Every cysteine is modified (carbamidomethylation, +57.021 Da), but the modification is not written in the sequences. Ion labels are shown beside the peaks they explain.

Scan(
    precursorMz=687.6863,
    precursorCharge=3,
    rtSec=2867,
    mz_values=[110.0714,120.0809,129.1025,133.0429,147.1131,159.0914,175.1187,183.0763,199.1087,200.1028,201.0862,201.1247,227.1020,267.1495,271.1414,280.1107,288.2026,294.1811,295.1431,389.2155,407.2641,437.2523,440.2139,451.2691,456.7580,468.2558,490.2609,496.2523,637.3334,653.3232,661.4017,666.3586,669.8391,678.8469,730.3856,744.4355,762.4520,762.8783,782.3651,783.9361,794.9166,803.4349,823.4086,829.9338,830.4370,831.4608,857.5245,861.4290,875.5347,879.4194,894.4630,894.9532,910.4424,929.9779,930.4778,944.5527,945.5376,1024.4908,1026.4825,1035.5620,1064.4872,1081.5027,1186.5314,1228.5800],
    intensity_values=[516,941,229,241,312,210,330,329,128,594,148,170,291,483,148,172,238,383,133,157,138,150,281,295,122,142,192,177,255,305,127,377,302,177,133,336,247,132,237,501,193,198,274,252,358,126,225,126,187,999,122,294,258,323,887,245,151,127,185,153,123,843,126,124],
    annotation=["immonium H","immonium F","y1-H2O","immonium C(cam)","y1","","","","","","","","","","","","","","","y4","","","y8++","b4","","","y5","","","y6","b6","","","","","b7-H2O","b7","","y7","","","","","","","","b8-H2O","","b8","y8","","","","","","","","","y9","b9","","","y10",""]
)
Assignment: IIHSPLTICFPEYTGANK
How sure: almost certain
Elemental formula: C94H145N23O27S
Monoisotopic mass: 2060.0401 Da
Error: -1.5 ppm
Cleavages seen: 11 of 17
Protein: Guanine nucleotide-binding protein G(i) subunit alpha-2 (GNAI2, F6RQC9)
Organism: Bos taurus
Looks chimeric with: FFGNSWAEVYR (2+), giving y1 175.1187, b2 295.1431, y3 437.2523, y5 637.3334, y6 823.4086, y7 910.4424, y8 1024.4908, y9 1081.5027, y10 1228.5800

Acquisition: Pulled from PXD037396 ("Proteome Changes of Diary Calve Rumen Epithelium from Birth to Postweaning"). The sample material stems from Bos taurus. The sample: strain: Holstein; material: rumen epithelium. The protease used was trypsin. Acquisition: HCD on Q Exactive HF.